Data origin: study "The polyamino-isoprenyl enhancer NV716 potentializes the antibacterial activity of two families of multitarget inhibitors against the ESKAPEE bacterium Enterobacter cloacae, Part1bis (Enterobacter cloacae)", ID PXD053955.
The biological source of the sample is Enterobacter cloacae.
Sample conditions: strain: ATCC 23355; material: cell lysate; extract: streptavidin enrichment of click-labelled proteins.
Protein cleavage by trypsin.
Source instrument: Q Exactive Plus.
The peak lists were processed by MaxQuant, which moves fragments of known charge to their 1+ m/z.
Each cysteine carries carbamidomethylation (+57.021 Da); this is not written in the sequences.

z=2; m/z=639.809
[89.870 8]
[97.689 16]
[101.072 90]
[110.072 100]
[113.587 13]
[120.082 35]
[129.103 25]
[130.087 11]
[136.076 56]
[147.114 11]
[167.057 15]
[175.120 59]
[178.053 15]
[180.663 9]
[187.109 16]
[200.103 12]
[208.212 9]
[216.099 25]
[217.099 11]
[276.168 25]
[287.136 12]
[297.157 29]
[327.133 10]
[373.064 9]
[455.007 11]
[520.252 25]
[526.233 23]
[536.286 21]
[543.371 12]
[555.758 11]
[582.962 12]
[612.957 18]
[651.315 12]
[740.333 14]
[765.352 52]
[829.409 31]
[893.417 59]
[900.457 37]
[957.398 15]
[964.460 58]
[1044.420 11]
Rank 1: VSQAQNDLM(ox)TR
Confidence in the match: 99%
Also possible: n/a
Elemental formula: C50H87N17O20S; Theoretical neutral mass: 1277.6034 Da; Matched intensity: 45%; Bond coverage: 8 of 10; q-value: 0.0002
Identified fragments:
immonium Q: 101.072
y7: 893.417
y1: 175.120
y8: 964.460
y6: 765.352
y8-CH4SO: 900.457
b3-H2O: 297.157
y2: 276.168
y4: 536.286
b2: 187.109
y5: 651.315
internal-SQA: 287.136